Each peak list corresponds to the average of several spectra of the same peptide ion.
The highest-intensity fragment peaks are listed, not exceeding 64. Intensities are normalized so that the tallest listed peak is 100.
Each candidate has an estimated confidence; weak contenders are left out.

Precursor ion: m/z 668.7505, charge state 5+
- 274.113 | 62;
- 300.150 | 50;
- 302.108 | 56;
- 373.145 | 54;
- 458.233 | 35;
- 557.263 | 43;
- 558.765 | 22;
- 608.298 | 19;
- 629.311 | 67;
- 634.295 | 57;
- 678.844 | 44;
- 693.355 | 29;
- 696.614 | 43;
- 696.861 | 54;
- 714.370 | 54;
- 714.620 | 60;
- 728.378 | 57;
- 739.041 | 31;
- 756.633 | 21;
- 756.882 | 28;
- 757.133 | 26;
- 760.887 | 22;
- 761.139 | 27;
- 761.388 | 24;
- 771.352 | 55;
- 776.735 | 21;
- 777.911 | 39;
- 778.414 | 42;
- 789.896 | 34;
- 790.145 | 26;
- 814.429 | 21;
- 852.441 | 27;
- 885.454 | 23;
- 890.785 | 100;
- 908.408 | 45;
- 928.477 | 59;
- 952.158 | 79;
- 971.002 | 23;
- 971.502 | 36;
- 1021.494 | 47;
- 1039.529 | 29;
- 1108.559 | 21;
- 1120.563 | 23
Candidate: ALDWAIDNLLHHGDTLVVVHVLHHGAEETK
How sure: firm, 99%
Elemental formula: C150H231N43O44; Matched intensity: 70%; Cleavages seen: 19 of 29
What each peak is: y24 3+ (890.785), y26 3+ (952.158), y11 2+ (629.311), DW-CO internal (274.113), y25 3+ (928.477), y6 (634.295), y13 2+ (728.378), DW internal (302.108), y7 (771.352), DWA internal (373.145), b3 (300.150), y9 (1021.494), y8 (908.408), y12 2+ (678.844), b5 (557.263), y14 2+ isotope (778.414), y14 2+ (777.911), y18 2+ isotope (971.502), y20 3+ (739.041), y19 3+ (693.355), y19 2+ (1039.529), y23 3+ (852.441), y18 2+ (971.002), y10 (1120.563), y21 3+ (776.735), b10-NH3 (1108.559), y22 3+ (814.429)

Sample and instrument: The sample was sourced from Zea mays. The method of fragmentation was CID.